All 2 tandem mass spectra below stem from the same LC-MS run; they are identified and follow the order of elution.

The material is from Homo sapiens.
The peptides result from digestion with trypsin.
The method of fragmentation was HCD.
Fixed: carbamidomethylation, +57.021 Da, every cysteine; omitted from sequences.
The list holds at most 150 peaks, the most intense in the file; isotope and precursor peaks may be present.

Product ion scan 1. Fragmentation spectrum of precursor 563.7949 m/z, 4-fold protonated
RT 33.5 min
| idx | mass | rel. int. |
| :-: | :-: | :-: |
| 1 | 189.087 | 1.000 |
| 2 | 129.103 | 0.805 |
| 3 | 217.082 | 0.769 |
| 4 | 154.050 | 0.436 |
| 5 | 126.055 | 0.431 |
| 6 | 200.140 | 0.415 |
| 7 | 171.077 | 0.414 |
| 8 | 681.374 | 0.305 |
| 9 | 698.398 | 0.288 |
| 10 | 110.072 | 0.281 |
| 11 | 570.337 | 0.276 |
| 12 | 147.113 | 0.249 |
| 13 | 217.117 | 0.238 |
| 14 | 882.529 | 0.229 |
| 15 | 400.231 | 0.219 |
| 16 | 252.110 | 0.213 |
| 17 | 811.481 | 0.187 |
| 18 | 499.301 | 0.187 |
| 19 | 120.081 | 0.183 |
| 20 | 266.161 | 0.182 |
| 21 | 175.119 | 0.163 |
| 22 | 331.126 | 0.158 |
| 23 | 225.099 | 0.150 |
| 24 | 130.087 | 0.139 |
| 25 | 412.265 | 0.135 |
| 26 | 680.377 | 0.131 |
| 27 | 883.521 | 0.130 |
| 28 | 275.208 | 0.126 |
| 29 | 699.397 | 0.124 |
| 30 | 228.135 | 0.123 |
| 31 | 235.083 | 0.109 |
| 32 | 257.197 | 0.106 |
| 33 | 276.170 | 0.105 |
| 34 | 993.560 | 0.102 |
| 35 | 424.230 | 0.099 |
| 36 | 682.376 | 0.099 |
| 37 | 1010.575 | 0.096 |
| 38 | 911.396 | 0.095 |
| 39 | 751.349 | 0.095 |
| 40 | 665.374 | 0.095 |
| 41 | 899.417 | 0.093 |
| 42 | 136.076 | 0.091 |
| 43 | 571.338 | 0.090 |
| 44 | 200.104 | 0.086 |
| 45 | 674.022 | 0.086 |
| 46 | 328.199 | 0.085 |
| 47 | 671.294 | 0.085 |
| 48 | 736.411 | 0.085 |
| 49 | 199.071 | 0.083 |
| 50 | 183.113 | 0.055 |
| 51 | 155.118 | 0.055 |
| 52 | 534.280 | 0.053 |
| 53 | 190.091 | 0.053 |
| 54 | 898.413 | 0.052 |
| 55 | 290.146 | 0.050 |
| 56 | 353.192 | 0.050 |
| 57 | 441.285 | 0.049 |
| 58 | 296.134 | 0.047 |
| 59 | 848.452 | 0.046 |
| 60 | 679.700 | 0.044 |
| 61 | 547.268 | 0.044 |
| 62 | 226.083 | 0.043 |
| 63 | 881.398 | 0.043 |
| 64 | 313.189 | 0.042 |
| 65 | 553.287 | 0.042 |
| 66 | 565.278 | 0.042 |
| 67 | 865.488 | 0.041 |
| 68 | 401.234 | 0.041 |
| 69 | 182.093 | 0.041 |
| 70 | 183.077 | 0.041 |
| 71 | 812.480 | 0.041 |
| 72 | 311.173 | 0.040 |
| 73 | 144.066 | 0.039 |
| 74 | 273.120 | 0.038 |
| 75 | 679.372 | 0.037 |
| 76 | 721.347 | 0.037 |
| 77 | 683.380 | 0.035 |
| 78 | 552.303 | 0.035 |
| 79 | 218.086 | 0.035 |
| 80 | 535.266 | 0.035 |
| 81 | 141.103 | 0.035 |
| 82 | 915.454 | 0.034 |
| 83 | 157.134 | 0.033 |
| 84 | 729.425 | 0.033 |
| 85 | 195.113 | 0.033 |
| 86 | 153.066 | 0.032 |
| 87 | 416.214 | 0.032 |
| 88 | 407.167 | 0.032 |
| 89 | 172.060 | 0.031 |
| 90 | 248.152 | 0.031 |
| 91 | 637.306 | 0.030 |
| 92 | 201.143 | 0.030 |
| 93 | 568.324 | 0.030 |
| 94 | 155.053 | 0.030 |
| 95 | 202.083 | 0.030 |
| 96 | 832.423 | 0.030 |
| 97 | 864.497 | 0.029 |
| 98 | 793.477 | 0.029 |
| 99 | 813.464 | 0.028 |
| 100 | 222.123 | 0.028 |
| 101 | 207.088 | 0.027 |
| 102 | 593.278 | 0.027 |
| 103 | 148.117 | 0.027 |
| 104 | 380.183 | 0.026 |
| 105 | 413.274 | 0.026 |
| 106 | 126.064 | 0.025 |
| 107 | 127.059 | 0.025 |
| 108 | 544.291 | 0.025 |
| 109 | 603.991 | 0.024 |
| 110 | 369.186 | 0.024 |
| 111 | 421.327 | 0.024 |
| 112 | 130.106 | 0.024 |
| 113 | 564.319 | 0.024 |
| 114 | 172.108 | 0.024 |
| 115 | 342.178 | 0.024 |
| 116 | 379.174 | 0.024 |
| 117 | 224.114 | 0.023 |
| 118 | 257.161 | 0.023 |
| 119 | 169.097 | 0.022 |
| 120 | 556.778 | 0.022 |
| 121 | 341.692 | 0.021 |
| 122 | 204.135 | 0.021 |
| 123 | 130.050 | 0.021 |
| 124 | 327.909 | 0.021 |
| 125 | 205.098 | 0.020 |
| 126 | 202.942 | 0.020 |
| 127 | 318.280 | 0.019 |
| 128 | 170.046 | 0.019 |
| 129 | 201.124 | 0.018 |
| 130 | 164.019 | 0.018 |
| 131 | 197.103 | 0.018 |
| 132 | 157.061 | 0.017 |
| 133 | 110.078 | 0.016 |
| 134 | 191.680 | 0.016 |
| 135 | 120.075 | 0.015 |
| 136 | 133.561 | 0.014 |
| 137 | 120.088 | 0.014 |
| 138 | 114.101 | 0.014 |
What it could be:
1. SENINHNSAFKQAIQASHKK [99%]
Elemental formula: C96H154N32O31
Bonds covered: 11 of 19
Protein match: Complement component C6 (C6, P13671)
Fragment ions:
110.07: imm(H)
120.08: imm(F)
129.10: y1-H2O
130.09: y1-NH3
130.11: y1-H2O isotope
147.11: y1
148.12: y1 isotope
172.11: int. QA-CO
189.09: a2
190.09: a2 isotope
197.10: int. SH-CO
199.07: b2-H2O
200.10: int. QA
200.14: int. NI-CO
201.14: int. NI-CO isotope
202.08: int. NS
207.09: int. SH-H2O
217.08: b2
218.09: b2 isotope
224.11: int. NH-CO
225.10: int. SH
228.14: int. NI
252.11: int. NH
257.16: int. KQ
257.20: y2-H2O
266.16: int. HK
273.12: int. NSA
275.21: y2
276.17: int. FK
296.13: int. ASH
313.19: int. QAI
328.20: int. KQA
331.13: b3
342.18: int. NIN
353.19: int. SHK
412.27: y3
424.23: int. ASHK
441.29: int. KQAI
499.30: y4
570.34: y5
571.34: y5 isotope
679.37: y18+++
679.70: y18+++ isotope
680.38: y6-H2O
681.37: y6-NH3
682.38: y6-NH3 isotope
683.38: y6-NH3 2nd isotope
698.40: y6
699.40: y6 isotope
721.35: b13++
793.48: y7-H2O
811.48: y7
812.48: y7 isotope
864.50: y8-H2O
865.49: y8-NH3
882.53: y8
993.56: y9-NH3
1010.58: y9

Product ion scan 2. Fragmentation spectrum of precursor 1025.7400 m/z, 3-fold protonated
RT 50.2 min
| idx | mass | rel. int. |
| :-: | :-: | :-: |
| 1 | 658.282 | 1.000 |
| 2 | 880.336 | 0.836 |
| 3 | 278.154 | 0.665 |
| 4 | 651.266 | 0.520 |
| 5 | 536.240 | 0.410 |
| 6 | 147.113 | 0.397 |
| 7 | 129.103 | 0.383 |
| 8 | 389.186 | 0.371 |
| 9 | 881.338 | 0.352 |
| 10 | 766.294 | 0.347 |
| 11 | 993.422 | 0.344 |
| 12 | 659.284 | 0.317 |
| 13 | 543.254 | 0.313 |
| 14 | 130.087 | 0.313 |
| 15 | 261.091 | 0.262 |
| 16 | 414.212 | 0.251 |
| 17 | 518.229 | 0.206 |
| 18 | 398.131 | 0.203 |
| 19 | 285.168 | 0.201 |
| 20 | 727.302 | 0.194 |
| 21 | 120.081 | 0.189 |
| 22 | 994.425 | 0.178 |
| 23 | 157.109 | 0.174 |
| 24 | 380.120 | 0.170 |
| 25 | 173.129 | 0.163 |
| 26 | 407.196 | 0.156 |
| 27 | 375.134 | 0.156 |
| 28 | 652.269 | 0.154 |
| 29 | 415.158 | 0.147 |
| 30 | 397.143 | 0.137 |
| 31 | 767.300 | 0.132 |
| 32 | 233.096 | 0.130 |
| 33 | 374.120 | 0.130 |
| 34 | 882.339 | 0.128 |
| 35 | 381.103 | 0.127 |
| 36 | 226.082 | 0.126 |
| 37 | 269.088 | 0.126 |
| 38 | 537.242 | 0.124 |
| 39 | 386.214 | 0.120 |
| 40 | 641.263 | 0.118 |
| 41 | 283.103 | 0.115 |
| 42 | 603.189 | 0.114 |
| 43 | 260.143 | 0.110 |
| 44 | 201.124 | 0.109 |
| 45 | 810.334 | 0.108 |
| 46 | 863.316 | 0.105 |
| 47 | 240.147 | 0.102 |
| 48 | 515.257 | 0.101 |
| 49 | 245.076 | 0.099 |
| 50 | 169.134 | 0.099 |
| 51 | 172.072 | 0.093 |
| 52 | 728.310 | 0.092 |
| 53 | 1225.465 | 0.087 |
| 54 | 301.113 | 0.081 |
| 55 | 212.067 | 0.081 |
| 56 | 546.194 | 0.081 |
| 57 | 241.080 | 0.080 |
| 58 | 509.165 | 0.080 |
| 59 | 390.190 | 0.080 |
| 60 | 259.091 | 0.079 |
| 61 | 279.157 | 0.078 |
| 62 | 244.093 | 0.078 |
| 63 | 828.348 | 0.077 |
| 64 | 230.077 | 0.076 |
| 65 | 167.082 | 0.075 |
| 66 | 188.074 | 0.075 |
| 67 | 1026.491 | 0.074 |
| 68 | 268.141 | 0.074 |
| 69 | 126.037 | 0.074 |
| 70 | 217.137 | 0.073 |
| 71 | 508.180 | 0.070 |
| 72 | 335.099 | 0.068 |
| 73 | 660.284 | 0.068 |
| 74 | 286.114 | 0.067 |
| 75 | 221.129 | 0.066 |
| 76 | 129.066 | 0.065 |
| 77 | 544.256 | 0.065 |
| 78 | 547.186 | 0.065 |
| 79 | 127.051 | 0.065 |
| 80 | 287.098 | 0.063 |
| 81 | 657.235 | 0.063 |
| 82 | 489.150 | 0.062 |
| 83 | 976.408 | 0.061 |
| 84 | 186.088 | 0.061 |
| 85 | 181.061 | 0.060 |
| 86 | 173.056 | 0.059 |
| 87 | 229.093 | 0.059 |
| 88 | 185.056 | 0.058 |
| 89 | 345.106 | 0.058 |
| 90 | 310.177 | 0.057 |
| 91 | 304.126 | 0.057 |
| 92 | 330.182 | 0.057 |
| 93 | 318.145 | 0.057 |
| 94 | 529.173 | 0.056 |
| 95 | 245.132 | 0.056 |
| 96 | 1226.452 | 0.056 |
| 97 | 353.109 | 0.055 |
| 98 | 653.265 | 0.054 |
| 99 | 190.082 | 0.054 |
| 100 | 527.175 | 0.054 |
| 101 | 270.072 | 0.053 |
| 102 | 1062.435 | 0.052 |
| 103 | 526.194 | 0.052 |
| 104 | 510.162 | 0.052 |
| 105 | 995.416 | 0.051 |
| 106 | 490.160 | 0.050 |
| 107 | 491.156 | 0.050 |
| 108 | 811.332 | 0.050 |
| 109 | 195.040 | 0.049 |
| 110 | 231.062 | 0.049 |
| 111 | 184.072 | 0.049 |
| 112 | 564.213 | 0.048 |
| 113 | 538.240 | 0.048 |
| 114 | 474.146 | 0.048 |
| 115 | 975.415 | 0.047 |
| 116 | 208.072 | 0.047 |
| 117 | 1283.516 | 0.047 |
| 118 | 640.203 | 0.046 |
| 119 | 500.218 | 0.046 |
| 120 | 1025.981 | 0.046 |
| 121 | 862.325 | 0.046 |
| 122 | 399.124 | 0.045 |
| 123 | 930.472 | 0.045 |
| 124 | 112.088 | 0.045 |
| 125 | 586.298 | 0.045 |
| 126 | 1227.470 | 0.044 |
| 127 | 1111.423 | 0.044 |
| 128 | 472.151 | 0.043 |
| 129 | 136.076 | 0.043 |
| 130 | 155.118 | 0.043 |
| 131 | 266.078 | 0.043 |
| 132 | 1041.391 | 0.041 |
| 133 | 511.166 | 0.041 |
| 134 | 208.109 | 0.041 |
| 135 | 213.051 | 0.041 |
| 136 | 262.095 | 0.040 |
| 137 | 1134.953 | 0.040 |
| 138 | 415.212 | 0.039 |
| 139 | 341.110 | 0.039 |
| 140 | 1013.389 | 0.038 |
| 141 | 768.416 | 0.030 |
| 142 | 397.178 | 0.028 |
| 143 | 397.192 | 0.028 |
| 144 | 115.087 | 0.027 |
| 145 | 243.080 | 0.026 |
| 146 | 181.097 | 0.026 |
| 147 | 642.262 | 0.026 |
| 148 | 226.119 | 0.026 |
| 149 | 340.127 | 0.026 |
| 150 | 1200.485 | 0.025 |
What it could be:
1. (ac)-QEEDCTFSIMENNGQPCINDDEEMK [90%]
Elemental formula: C122H187N33O52S4
Bonds covered: 9 of 24
Protein match: Complement component C6 (C6, P13671)
Fragment ions:
120.08: imm(F)
129.10: y1-H2O
130.09: y1-NH3
147.11: y1
260.14: y2-H2O
278.15: y2
279.16: y2 isotope
286.11: int. NNG
345.11: int. NDD
374.12: int. EED
375.13: y6-NH3++
389.19: y3-H2O
390.19: y3-H2O isotope
407.20: y3
415.16: int. ENNG
474.15: int. NDDE
489.15: int. DDEE
518.23: y4-H2O
536.24: y4
537.24: y4 isotope
651.27: y5
652.27: y5 isotope
766.29: y6
767.30: y6 isotope
862.33: y7-H2O
863.32: y7-NH3
880.34: y7
881.34: y7 isotope
882.34: y7 2nd isotope
975.42: y8-H2O
993.42: y8
994.43: y8 isotope
1062.44: y18++